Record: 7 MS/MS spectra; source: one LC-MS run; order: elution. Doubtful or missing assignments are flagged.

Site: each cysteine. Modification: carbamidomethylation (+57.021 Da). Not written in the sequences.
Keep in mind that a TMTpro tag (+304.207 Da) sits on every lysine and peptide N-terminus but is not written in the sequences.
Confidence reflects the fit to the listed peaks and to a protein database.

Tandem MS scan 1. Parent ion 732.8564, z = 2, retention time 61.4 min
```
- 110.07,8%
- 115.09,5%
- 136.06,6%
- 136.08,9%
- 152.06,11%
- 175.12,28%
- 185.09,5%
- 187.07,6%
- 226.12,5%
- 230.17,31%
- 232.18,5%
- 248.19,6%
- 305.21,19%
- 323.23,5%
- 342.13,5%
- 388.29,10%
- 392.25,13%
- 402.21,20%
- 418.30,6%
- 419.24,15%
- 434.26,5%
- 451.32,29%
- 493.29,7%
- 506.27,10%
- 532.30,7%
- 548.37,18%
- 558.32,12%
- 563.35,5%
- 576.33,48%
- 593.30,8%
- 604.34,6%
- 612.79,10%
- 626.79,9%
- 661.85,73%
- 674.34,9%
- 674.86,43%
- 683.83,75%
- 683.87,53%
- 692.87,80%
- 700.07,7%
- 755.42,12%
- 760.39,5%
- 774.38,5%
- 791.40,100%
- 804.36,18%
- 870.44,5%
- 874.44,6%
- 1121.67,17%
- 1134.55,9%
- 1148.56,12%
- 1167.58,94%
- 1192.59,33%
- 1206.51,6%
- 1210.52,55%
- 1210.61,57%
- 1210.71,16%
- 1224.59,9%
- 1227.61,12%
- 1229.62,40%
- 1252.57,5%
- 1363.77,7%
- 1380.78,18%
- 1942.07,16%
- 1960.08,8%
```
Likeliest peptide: STT[Phospho]PTSSPFR
How sure: very high
What each peak is:
```
- 110.07,8% ?
- 115.09,5% ?
- 136.06,6% ?
- 136.08,9% ?
- 152.06,11% ?
- 175.12,28% y(1)
- 185.09,5% ?
- 187.07,6% ?
- 226.12,5% ?
- 230.17,31% ?
- 232.18,5% ?
- 248.19,6% ?
- 305.21,19% tag ion
- 323.23,5% ?
- 342.13,5% ?
- 388.29,10% ?
- 392.25,13% b(1)
- 402.21,20% y(3)-NH3
- 418.30,6% ?
- 419.24,15% y(3)
- 434.26,5% ?
- 451.32,29% ?
- 493.29,7% b(2)
- 506.27,10% y(4)
- 532.30,7% ?
- 548.37,18% ?
- 558.32,12% ?
- 563.35,5% ?
- 576.33,48% b(3)-H3PO4
- 593.30,8% y(5)
- 604.34,6% ?
- 612.79,10% ?
- 626.79,9% ?
- 661.85,73% ?
- 674.34,9% ?
- 674.86,43% ?
- 683.83,75% ?
- 683.87,53% precursor-H3PO4++
- 692.87,80% ?
- 700.07,7% ?
- 755.42,12% ?
- 760.39,5% ?
- 774.38,5% y(7)-NH3
- 791.40,100% y(7)
- 804.36,18% ?
- 870.44,5% ?
- 874.44,6% y(8)-H3PO4
- 1121.67,17% ?
- 1134.55,9% ?
- 1148.56,12% ?
- 1167.58,94% ?
- 1192.59,33% ?
- 1206.51,6% ?
- 1210.52,55% ?
- 1210.61,57% ?
- 1210.71,16% ?
- 1224.59,9% ?
- 1227.61,12% ?
- 1229.62,40% ?
- 1252.57,5% ?
- 1363.77,7% ?
- 1380.78,18% ?
- 1942.07,16% ?
- 1960.08,8% ?
```

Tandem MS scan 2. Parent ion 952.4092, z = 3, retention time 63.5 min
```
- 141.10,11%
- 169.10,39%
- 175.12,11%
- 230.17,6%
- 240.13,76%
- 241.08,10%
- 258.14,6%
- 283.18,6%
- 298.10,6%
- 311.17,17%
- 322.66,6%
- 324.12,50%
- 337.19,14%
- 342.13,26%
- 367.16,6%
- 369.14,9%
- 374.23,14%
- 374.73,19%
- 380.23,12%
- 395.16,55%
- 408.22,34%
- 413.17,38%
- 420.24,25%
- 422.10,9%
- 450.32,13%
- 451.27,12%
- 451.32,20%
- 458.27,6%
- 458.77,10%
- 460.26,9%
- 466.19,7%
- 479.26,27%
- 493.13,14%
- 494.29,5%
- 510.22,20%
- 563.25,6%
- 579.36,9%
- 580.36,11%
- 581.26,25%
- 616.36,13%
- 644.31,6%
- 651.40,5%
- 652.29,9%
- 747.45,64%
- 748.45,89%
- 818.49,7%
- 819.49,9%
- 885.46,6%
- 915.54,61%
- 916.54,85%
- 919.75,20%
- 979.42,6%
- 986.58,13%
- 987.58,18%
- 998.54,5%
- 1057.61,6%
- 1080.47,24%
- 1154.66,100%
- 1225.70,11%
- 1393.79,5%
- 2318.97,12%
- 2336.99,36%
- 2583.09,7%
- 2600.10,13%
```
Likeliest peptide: DPVSGSGAGNTEWDTGYDS[Phospho]DERR
How sure: high
What each peak is:
```
- 141.10,11% ?
- 169.10,39% ?
- 175.12,11% y(1)
- 230.17,6% ?
- 240.13,76% ?
- 241.08,10% ?
- 258.14,6% ?
- 283.18,6% ?
- 298.10,6% ?
- 311.17,17% ?
- 322.66,6% y(5)-H3PO4++
- 324.12,50% ?
- 337.19,14% ?
- 342.13,26% ?
- 367.16,6% ?
- 369.14,9% ?
- 374.23,14% ?
- 374.73,19% ?
- 380.23,12% ?
- 395.16,55% ?
- 408.22,34% ?
- 413.17,38% ?
- 420.24,25% b(1)
- 422.10,9% ?
- 450.32,13% ?
- 451.27,12% ?
- 451.32,20% ?
- 458.27,6% ?
- 458.77,10% ?
- 460.26,9% y(3)
- 466.19,7% ?
- 479.26,27% ?
- 493.13,14% ?
- 494.29,5% ?
- 510.22,20% ?
- 563.25,6% ?
- 579.36,9% ?
- 580.36,11% ?
- 581.26,25% ?
- 616.36,13% b(3)
- 644.31,6% y(5)-H3PO4
- 651.40,5% ?
- 652.29,9% ?
- 747.45,64% ?
- 748.45,89% ?
- 818.49,7% ?
- 819.49,9% ?
- 885.46,6% ?
- 915.54,61% ?
- 916.54,85% ?
- 919.75,20% precursor-H3PO4+++
- 979.42,6% y(8)-H3PO4
- 986.58,13% ?
- 987.58,18% ?
- 998.54,5% ?
- 1057.61,6% ?
- 1080.47,24% y(9)-H3PO4
- 1154.66,100% ?
- 1225.70,11% ?
- 1393.79,5% ?
- 2318.97,12% ?
- 2336.99,36% ?
- 2583.09,7% b(22)-H3PO4
- 2600.10,13% ?
```

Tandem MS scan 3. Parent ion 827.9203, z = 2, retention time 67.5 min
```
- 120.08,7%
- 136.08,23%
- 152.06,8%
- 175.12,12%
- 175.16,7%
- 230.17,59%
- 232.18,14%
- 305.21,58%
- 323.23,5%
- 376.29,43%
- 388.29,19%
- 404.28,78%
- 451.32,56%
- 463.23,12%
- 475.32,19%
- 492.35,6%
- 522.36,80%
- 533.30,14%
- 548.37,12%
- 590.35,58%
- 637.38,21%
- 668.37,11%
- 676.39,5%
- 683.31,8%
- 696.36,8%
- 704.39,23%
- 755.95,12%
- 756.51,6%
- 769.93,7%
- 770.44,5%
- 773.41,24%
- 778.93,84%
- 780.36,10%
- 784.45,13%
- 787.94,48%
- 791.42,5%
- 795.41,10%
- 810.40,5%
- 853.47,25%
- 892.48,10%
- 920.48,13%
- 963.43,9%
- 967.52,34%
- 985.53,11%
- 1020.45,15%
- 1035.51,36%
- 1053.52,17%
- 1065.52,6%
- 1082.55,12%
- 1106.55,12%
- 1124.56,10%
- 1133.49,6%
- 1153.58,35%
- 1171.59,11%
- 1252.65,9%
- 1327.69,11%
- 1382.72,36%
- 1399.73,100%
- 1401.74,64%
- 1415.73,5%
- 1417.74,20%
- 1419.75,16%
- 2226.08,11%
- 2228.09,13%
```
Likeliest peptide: VADNS[Phospho]FDAK
How sure: very high
What each peak is:
```
- 120.08,7% imm. F
- 136.08,23% ?
- 152.06,8% ?
- 175.12,12% ?
- 175.16,7% ?
- 230.17,59% ?
- 232.18,14% ?
- 305.21,58% tag ion
- 323.23,5% ?
- 376.29,43% a(1)
- 388.29,19% ?
- 404.28,78% b(1)
- 451.32,56% y(1)
- 463.23,12% ?
- 475.32,19% b(2)
- 492.35,6% ?
- 522.36,80% y(2)
- 533.30,14% ?
- 548.37,12% ?
- 590.35,58% b(3)
- 637.38,21% y(3)
- 668.37,11% ?
- 676.39,5% a(4)
- 683.31,8% ?
- 696.36,8% ?
- 704.39,23% b(4)
- 755.95,12% ?
- 756.51,6% ?
- 769.93,7% ?
- 770.44,5% ?
- 773.41,24% b(5)-H3PO4
- 778.93,84% precursor-H3PO4++
- 780.36,10% ?
- 784.45,13% y(4)
- 787.94,48% ?
- 791.42,5% ?
- 795.41,10% ?
- 810.40,5% ?
- 853.47,25% y(5)-H3PO4
- 892.48,10% ?
- 920.48,13% b(6)-H3PO4
- 963.43,9% ?
- 967.52,34% y(6)-H3PO4
- 985.53,11% ?
- 1020.45,15% ?
- 1035.51,36% b(7)-H3PO4
- 1053.52,17% ?
- 1065.52,6% ?
- 1082.55,12% y(7)-H3PO4
- 1106.55,12% b(8)-H3PO4
- 1124.56,10% ?
- 1133.49,6% b(7)
- 1153.58,35% y(8)-H3PO4
- 1171.59,11% ?
- 1252.65,9% ?
- 1327.69,11% ?
- 1382.72,36% ?
- 1399.73,100% ?
- 1401.74,64% ?
- 1415.73,5% ?
- 1417.74,20% ?
- 1419.75,16% ?
- 2226.08,11% ?
- 2228.09,13% ?
```

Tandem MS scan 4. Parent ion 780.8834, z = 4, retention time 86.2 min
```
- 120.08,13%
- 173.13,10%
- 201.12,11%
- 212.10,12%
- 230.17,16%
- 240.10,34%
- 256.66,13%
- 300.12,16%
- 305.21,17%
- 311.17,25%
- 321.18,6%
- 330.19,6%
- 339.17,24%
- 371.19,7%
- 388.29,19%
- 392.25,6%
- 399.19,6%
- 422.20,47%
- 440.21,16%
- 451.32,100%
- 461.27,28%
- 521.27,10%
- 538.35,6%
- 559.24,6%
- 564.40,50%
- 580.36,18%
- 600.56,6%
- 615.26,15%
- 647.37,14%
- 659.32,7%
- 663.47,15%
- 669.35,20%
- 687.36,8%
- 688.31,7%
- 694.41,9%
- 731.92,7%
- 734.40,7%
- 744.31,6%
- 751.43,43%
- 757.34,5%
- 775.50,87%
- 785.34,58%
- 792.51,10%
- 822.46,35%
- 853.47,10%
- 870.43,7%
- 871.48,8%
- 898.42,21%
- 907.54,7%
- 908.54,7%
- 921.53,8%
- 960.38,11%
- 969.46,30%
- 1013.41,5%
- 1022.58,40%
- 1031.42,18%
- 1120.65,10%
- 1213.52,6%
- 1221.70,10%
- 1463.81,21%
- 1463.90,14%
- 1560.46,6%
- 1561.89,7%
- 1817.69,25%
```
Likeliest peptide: SS[Phospho]PEIAPSDVTDESEAVTVAGNEK
How sure: very high
What each peak is:
```
- 120.08,13% ?
- 173.13,10% ?
- 201.12,11% ?
- 212.10,12% ?
- 230.17,16% ?
- 240.10,34% ?
- 256.66,13% ?
- 300.12,16% int. PSD
- 305.21,17% tag ion
- 311.17,25% ?
- 321.18,6% ?
- 330.19,6% ?
- 339.17,24% ?
- 371.19,7% ?
- 388.29,19% ?
- 392.25,6% b(1)
- 399.19,6% int. PSDV
- 422.20,47% ?
- 440.21,16% ?
- 451.32,100% y(1)
- 461.27,28% y(6)++
- 521.27,10% ?
- 538.35,6% ?
- 559.24,6% b(2)
- 564.40,50% ?
- 580.36,18% y(2)
- 600.56,6% ?
- 615.26,15% int. PSDVTD
- 647.37,14% ?
- 659.32,7% ?
- 663.47,15% ?
- 669.35,20% ?
- 687.36,8% b(4)-H3PO4
- 688.31,7% ?
- 694.41,9% y(3)
- 731.92,7% ?
- 734.40,7% y(4)-NH3
- 744.31,6% ?
- 751.43,43% y(4)
- 757.34,5% a(4)
- 775.50,87% ?
- 785.34,58% b(4)
- 792.51,10% ?
- 822.46,35% y(5)
- 853.47,10% ?
- 870.43,7% a(5)
- 871.48,8% b(6)-H3PO4
- 898.42,21% b(5)
- 907.54,7% ?
- 908.54,7% ?
- 921.53,8% y(6)
- 960.38,11% ?
- 969.46,30% b(6)
- 1013.41,5% ?
- 1022.58,40% y(7)
- 1031.42,18% ?
- 1120.65,10% ?
- 1213.52,6% ?
- 1221.70,10% ?
- 1463.81,21% ?
- 1463.90,14% ?
- 1560.46,6% ?
- 1561.89,7% ?
- 1817.69,25% ?
```

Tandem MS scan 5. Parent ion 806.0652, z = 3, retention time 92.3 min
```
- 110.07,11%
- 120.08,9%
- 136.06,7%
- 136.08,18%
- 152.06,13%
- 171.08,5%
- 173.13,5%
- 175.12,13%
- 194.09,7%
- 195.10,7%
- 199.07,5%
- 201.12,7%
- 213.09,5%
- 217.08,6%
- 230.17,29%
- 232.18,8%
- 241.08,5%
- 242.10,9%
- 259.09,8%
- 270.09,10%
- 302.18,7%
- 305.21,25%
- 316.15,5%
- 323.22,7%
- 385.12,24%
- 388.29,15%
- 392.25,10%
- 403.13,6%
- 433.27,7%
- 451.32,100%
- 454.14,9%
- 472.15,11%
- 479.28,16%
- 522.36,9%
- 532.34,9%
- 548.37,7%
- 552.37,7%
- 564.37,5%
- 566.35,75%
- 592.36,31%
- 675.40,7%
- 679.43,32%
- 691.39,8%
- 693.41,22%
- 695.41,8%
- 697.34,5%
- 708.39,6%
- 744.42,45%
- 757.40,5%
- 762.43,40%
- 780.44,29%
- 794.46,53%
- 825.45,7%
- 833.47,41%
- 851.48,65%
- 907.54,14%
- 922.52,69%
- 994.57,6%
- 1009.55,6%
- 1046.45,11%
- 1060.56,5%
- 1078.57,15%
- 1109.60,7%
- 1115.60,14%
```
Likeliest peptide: SSITSAASS[Phospho]MDSLDIDK
How sure: high
Alternatives: SSITSAAS[Phospho]SMDSLDIDK [very low]
Localization is not certain.
What each peak is (best match):
```
- 110.07,11% ?
- 120.08,9% ?
- 136.06,7% ?
- 136.08,18% ?
- 152.06,13% ?
- 171.08,5% ?
- 173.13,5% int. SI-CO
- 175.12,13% ?
- 194.09,7% ?
- 195.10,7% ?
- 199.07,5% ?
- 201.12,7% int. SI
- 213.09,5% ?
- 217.08,6% ?
- 230.17,29% ?
- 232.18,8% ?
- 241.08,5% ?
- 242.10,9% ?
- 259.09,8% ?
- 270.09,10% ?
- 302.18,7% ?
- 305.21,25% tag ion
- 316.15,5% int. DSL
- 323.22,7% ?
- 385.12,24% ?
- 388.29,15% ?
- 392.25,10% b(1)
- 403.13,6% ?
- 433.27,7% ?
- 451.32,100% y(1)
- 454.14,9% ?
- 472.15,11% ?
- 479.28,16% b(2)
- 522.36,9% ?
- 532.34,9% ?
- 548.37,7% ?
- 552.37,7% ?
- 564.37,5% a(3)
- 566.35,75% y(2)
- 592.36,31% b(3)
- 675.40,7% b(4)-H2O
- 679.43,32% y(3)
- 691.39,8% ?
- 693.41,22% b(4)
- 695.41,8% ?
- 697.34,5% ?
- 708.39,6% ?
- 744.42,45% ?
- 757.40,5% ?
- 762.43,40% b(5)-H2O
- 780.44,29% b(5)
- 794.46,53% y(4)
- 825.45,7% ?
- 833.47,41% b(6)-H2O
- 851.48,65% b(6)
- 907.54,14% y(5)
- 922.52,69% b(7)
- 994.57,6% y(6)
- 1009.55,6% b(8)
- 1046.45,11% ?
- 1060.56,5% ?
- 1078.57,15% b(9)-H3PO4
- 1109.60,7% y(7)
- 1115.60,14% ?
```

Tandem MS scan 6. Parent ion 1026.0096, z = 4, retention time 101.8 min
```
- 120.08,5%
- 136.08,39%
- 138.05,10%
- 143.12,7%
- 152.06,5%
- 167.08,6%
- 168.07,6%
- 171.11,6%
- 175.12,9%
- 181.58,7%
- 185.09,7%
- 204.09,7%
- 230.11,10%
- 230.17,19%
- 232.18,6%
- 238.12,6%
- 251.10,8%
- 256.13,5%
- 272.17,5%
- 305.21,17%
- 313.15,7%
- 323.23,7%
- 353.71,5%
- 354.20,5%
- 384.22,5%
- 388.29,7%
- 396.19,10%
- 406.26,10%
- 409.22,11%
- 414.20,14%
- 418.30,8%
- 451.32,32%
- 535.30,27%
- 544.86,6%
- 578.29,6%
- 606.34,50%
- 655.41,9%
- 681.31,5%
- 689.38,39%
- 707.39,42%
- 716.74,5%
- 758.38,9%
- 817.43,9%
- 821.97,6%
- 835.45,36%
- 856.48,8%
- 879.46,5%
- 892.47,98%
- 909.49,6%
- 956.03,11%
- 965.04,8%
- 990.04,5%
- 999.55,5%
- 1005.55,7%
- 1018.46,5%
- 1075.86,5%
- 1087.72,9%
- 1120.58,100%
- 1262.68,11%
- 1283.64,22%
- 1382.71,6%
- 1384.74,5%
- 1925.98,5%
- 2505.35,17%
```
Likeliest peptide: TEATQGLDYVPSAGTIS[Phospho]PTSS[Phospho]LEEDKGFK
How sure: very low
Alternatives: TEATQGLDYVPSAGTISPTS[Phospho]S[Phospho]LEEDKGFK [very low]; TEATQGLDYVPS[Phospho]AGTIS[Phospho]PTSSLEEDKGFK [very low]; TEATQGLDYVPS[Phospho]AGTISPTSS[Phospho]LEEDKGFK [very low]
Localization is not certain.
What each peak is (best match):
```
- 120.08,5% imm. F
- 136.08,39% imm. Y
- 138.05,10% ?
- 143.12,7% int. GL-CO
- 152.06,5% ?
- 167.08,6% int. PS-H2O
- 168.07,6% ?
- 171.11,6% int. GL
- 175.12,9% ?
- 181.58,7% ?
- 185.09,7% int. PS
- 204.09,7% ?
- 230.11,10% int. TQ
- 230.17,19% ?
- 232.18,6% ?
- 238.12,6% int. PSA-H2O
- 251.10,8% ?
- 256.13,5% int. PSA
- 272.17,5% ?
- 305.21,17% tag ion
- 313.15,7% int. PSAG
- 323.23,7% ?
- 353.71,5% ?
- 354.20,5% ?
- 384.22,5% ?
- 388.29,7% ?
- 396.19,10% ?
- 406.26,10% b(1)
- 409.22,11% ?
- 414.20,14% int. QGLD
- 418.30,8% ?
- 451.32,32% y(1)
- 535.30,27% b(2)
- 544.86,6% ?
- 578.29,6% ?
- 606.34,50% b(3)
- 655.41,9% y(3)
- 681.31,5% ?
- 689.38,39% b(4)-H2O
- 707.39,42% b(4)
- 716.74,5% ?
- 758.38,9% ?
- 817.43,9% b(5)-H2O
- 821.97,6% y(9)-H3PO4++
- 835.45,36% b(5)
- 856.48,8% ?
- 879.46,5% ?
- 892.47,98% b(6)
- 909.49,6% ?
- 956.03,11% ?
- 965.04,8% ?
- 990.04,5% ?
- 999.55,5% ?
- 1005.55,7% b(7)
- 1018.46,5% ?
- 1075.86,5% ?
- 1087.72,9% y(4)
- 1120.58,100% b(8)
- 1262.68,11% ?
- 1283.64,22% b(9)
- 1382.71,6% b(10)
- 1384.74,5% ?
- 1925.98,5% ?
- 2505.35,17% ?
```

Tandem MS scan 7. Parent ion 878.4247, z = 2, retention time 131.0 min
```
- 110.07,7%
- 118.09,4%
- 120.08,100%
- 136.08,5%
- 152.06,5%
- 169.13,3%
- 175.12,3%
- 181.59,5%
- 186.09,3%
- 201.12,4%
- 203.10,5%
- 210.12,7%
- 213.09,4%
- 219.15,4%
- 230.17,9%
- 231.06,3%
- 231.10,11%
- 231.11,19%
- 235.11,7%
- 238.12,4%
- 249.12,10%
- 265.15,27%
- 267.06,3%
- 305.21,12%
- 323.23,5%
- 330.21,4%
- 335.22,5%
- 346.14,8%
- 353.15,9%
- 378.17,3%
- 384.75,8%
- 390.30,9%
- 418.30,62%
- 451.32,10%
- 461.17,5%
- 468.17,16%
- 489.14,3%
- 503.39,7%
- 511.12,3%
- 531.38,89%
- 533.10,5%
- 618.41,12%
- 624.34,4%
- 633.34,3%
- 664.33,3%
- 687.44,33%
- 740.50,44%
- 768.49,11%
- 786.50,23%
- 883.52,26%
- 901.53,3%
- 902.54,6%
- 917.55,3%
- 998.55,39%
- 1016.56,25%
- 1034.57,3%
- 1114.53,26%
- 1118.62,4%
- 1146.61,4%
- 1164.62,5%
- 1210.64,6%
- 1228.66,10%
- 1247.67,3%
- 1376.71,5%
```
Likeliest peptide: LISS[Phospho]VDDFTEFV
How sure: very high
What each peak is:
```
- 110.07,7% ?
- 118.09,4% y(1)
- 120.08,100% imm. F
- 136.08,5% ?
- 152.06,5% ?
- 169.13,3% ?
- 175.12,3% ?
- 181.59,5% ?
- 186.09,3% ?
- 201.12,4% int. IS
- 203.10,5% int. TE-CO
- 210.12,7% ?
- 213.09,4% int. TE-H2O
- 219.15,4% ?
- 230.17,9% ?
- 231.06,3% int. DD
- 231.10,11% int. TE
- 231.11,19% int. FT-H2O
- 235.11,7% ?
- 238.12,4% ?
- 249.12,10% int. FT
- 265.15,27% y(2)
- 267.06,3% ?
- 305.21,12% tag ion
- 323.23,5% ?
- 330.21,4% ?
- 335.22,5% ?
- 346.14,8% ?
- 353.15,9% ?
- 378.17,3% int. FTE
- 384.75,8% ?
- 390.30,9% a(1)
- 418.30,62% b(1)
- 451.32,10% ?
- 461.17,5% ?
- 468.17,16% ?
- 489.14,3% ?
- 503.39,7% a(2)
- 511.12,3% ?
- 531.38,89% b(2)
- 533.10,5% ?
- 618.41,12% b(3)
- 624.34,4% ?
- 633.34,3% ?
- 664.33,3% ?
- 687.44,33% b(4)-H3PO4
- 740.50,44% ?
- 768.49,11% ?
- 786.50,23% b(5)-H3PO4
- 883.52,26% ?
- 901.53,3% b(6)-H3PO4
- 902.54,6% ?
- 917.55,3% ?
- 998.55,39% ?
- 1016.56,25% b(7)-H3PO4
- 1034.57,3% ?
- 1114.53,26% b(7)
- 1118.62,4% ?
- 1146.61,4% ?
- 1164.62,5% ?
- 1210.64,6% ?
- 1228.66,10% ?
- 1247.67,3% ?
- 1376.71,5% ?
```

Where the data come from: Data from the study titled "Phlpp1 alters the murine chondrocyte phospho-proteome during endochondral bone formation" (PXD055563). Sample origin: Mus musculus. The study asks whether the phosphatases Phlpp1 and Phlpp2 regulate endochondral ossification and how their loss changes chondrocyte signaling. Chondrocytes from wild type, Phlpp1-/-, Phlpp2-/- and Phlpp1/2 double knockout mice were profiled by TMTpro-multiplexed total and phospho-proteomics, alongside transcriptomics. The sample: material: chondrocytes; extract: phosphopeptide enriched (Fe-NTA); fraction: 05. Peptides were generated by digestion with trypsin. MS used: Orbitrap Fusion Lumos.